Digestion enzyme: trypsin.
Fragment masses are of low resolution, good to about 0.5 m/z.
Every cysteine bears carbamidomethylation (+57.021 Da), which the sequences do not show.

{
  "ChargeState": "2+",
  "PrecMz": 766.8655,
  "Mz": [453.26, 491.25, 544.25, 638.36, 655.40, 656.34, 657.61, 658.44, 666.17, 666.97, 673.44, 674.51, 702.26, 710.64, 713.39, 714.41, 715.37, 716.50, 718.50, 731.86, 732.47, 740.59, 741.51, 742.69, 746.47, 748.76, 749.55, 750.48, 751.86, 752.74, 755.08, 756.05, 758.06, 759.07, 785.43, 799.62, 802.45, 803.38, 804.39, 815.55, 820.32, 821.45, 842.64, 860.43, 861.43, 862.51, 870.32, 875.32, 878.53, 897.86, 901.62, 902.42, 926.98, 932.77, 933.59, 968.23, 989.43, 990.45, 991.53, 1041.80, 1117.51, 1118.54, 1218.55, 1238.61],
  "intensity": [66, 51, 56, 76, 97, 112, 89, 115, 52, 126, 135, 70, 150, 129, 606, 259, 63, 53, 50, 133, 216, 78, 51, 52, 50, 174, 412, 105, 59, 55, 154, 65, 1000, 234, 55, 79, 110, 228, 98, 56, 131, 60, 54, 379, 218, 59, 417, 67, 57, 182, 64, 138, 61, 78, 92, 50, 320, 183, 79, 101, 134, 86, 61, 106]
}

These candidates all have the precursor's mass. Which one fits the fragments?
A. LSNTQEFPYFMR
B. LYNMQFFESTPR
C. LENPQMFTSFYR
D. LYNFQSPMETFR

Best fit: A
Matched b and y ions by option: 11 for A, 1 for B, 5 for C and 2 for D.

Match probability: 99%
Assignments: 453.26 (y3); 544.25 (b5); 655.40 (b6-18); 656.34 (b6-17); 666.97 (y10(2+)); 673.44 (b6); 674.51 (b6 M+1); 713.39 (y5); 714.41 (y5 M+1); 758.06 (p-18(2+)); 802.45 (b7-18); 803.38 (b7-17); 804.39 (b7-17 M+1); 820.32 (b7); 821.45 (b7 M+1); 860.43 (y6); 861.43 (y6 M+1); 989.43 (y7); 990.45 (y7 M+1); 1117.51 (y8); 1118.54 (y8 M+1); 1218.55 (y9)